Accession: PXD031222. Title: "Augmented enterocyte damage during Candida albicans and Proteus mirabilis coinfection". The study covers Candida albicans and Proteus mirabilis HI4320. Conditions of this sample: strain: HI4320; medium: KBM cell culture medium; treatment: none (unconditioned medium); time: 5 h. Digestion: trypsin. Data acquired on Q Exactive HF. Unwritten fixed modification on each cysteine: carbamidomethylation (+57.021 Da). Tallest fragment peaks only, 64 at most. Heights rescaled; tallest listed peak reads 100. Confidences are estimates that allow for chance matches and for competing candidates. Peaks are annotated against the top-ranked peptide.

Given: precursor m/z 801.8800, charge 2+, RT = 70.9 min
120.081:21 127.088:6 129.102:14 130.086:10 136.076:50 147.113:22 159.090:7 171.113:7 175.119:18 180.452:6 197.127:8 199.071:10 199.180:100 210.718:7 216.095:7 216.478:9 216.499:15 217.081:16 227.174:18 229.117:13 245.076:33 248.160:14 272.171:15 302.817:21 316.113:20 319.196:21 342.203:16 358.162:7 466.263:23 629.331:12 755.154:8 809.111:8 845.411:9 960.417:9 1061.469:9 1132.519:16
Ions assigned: 147.11 is y1; 248.16 is y2; 319.20 is y3; 466.26 is y4; 629.33 is y5; 845.41 is y7; 960.42 is y8; 1061.47 is y9; 1132.52 is y10; 227.17 is b2; 342.20 is b3; 129.10 is y1-H2O; 130.09 is y1-NH3; 199.18 is a2; 199.07 is int TD-H2O; 217.08 is int TD; 229.12 is int ID; 245.08 is int DE; 316.11 is int DEA; 358.16 is int IDE; 120.08 is Imm-F; 136.08 is Imm-Y
Possible peptides:
1. LIDEATDSEYFATK: confident, 99%
Mods: none | Chemical formula: C71H107N15O27 | Theoretical neutral mass: 1601.7461 Da | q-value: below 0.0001 | Protein: Glycerol kinase (glpK, B4F166) | Position in protein: 332-345 | Organism: Proteus mirabilis | Residues whose order the peaks leave open: S8-E9